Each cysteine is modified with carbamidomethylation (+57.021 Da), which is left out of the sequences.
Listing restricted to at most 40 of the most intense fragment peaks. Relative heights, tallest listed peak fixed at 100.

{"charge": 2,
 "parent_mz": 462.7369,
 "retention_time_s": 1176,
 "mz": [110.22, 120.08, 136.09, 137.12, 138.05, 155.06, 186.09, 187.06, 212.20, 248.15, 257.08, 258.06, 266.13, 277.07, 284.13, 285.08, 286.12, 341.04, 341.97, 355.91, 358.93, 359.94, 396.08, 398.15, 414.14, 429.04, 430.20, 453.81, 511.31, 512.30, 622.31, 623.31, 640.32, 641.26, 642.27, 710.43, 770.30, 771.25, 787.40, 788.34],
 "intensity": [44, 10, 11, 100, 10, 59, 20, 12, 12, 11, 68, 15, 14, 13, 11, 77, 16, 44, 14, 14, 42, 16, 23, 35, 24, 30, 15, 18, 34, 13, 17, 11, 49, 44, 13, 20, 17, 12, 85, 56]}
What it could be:
* HFELGGEK(+8) (prob. 99%)
Modifications: a heavy SILAC label on K8
Molecular formula: C35[13C]6H61N9[15N]2O13
Theoretical neutral mass: 923.4592 Da
Mass error: +0.0 ppm
Intensity explained: 66%
Backbone bonds with an ion: 7 of 7
Source protein: Large ribosomal subunit protein eL42A (RPL42A, P0CX27)
Position in protein: 90-97
Protein's organism: Saccharomyces cerevisiae
Observed mass: 923.459 Da
Residues the ladder does not order: none
Peak labels:
- 155.06: y1
- 284.13: y2
- 341.04: y3
- 398.15: y4
- 511.31: y5
- 640.32: y6
- 787.40: y7
- 285.08: b2
- 414.14: b3
- 770.30: b7
- 137.12: y1-H2O
- 266.13: y2-H2O
- 622.31: y6-H2O
- 396.08: b3-H2O
- 257.08: a2
- 453.81: parent-H2O++
- 120.08: imm(F)
- 512.30: y5 isotope
- 788.34: y7 isotope

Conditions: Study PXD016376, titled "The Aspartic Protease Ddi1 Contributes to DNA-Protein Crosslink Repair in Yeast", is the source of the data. Material from Saccharomyces cerevisiae was analysed. Chromatin pellets in 8 M urea, reduced/alkylated, Benzonase plus LysC then trypsin digestion, C18 desalting; 50 cm C18 nano-LC (nLC1000) on Orbitrap Fusion, HCD/EThcD fragmentation, ion-trap MS/MS, SILAC quantification. The sample: material: chromatin fraction. Digestion of the proteins employed trypsin. Note that the data were acquired on Orbitrap Fusion with HCD fragmentation. Fragments were measured at unit resolution, so match them within 0.5 m/z.